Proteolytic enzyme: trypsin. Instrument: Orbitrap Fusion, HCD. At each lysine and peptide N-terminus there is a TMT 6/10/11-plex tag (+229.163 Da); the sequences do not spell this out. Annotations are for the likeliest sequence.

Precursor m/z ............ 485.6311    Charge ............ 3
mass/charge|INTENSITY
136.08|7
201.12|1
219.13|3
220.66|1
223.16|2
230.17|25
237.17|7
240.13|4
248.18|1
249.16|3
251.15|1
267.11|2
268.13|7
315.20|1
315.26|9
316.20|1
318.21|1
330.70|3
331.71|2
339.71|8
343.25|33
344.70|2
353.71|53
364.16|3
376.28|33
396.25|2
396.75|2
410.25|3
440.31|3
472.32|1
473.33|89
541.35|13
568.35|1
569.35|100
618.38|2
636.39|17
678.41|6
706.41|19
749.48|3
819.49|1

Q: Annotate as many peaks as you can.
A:
376.28,y1 +K
473.33,y2 +P
237.17,y2 2+
636.39,y3 +Y
749.48,y4 +L
343.25,b1 +I
440.31,b2 +P
569.35,b3 +E
706.41,b4 +H
353.71,b4 2+
819.49,b5 +L
410.25,b5 2+
618.38,y3-H2O
344.70,b4-H2O 2+
315.26,a1
541.35,a3
678.41,a4
223.16,int. HL-CO
251.15,int. HL
267.11,int. EH
364.16,int. PEH
136.08,imm(Y)
230.17,tag ion

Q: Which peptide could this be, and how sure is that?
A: IPEHLYPK, confident, 99%

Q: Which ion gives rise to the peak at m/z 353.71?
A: m/z 353.71: b4 2+, the first 4 residues (IPEH), charge 2+.

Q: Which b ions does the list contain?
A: b1, b2, b3, b4 and b5.